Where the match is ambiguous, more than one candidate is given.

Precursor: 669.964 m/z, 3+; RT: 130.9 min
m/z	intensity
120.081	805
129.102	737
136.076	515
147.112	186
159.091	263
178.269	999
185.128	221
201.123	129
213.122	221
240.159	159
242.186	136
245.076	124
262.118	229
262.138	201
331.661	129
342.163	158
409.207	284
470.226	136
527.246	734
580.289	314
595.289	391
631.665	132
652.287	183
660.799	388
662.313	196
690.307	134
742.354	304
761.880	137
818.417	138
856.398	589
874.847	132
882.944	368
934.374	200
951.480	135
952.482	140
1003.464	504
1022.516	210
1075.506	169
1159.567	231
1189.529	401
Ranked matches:
1. [+42.0106]-AVEQGYEDAFNFWFDK: highly likely, 85%
Monoisotopic mass: 2006.8687 Da; Share of listed intensity explained: 64%; Backbone bonds with an ion: 14 of 15; Organism: Saccharomyces cerevisiae; Residues whose order the peaks leave open: A1-V2
Peak identities: [(120.081, "Imm-F"), (129.102, "y1-H2O"), (136.076, "Imm-Y"), (147.112, "y1"), (159.091, "Imm-W"), (185.128, "a2"), (213.122, "b2"), (245.076, "int(ED)"), (262.118, "int(FN)"), (262.138, "y2"), (342.163, "b3"), (409.207, "y3"), (470.226, "b4"), (527.246, "b5"), (595.289, "y4"), (662.313, "a6"), (690.307, "b6"), (742.354, "y5"), (856.398, "y6"), (934.374, "b8"), (1003.464, "y7"), (1189.529, "y9")]

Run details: Taxonomy: Saccharomyces cerevisiae. Sample conditions: material: recombinant Sgo1 (350-590) with Ycg1 (6-932, delta 499-555)-Brn1 (384-529); treatment: BS3 crosslinking; extract: gel band, trypsin digest. Protease for the digest: trypsin. Source instrument: Orbitrap Fusion Lumos.